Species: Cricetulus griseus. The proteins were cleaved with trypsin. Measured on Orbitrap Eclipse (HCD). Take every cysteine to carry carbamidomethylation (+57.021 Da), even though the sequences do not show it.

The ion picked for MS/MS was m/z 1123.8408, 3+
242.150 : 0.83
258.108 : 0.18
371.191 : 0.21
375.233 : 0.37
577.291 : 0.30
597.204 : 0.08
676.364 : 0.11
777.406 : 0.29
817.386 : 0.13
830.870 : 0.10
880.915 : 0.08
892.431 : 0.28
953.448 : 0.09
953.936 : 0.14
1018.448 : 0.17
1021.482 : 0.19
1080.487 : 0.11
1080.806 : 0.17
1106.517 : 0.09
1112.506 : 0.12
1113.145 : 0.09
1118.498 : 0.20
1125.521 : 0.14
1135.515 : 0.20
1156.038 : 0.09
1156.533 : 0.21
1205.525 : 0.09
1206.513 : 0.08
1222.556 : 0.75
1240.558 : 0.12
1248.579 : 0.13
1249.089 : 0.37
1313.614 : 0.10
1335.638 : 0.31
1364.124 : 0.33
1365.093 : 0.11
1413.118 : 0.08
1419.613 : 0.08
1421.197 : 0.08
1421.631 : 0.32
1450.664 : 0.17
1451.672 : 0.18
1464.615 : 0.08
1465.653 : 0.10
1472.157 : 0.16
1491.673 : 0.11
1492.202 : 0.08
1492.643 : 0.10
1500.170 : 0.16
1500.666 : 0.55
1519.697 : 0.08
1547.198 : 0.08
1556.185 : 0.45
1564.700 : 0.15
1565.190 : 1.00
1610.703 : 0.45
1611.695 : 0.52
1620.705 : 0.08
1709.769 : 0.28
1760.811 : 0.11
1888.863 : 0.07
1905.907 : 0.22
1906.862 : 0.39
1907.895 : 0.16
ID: IQEGTDTEGQGPHNPVVCDISNEDTVSDSLR
How sure: secure, 99%
Matched intensity: 60%
Measured neutral mass: 3368.501 Da
Interpreted peaks: b2 = 242.150, y11 = 1222.556, y14 isotope = 1611.695, y14 = 1610.703, y29-NH3^2+ = 1556.185, y23^2+ isotope = 1249.089, y3 = 375.233, y12 = 1335.638, y5 = 577.291, y7 = 777.406, y8 = 892.431, y15 = 1709.769, y17 = 1905.907, y21^2+ isotope = 1156.533, b3 = 371.191, y10 = 1135.515, y10-NH3 = 1118.498, y9 = 1021.482, y13 isotope = 1451.672, internal QE = 258.108, y13 = 1450.664, y28^2+ = 1500.170, y29^2+ = 1564.700, y23^2+ = 1248.579, y6 = 676.364, y28-NH3^2+ = 1491.673, b16^2+ = 830.870, y17^2+ = 953.448, y21^2+ = 1156.038, y11-NH3 = 1205.525, b14 = 1464.615, y17-NH3 = 1888.863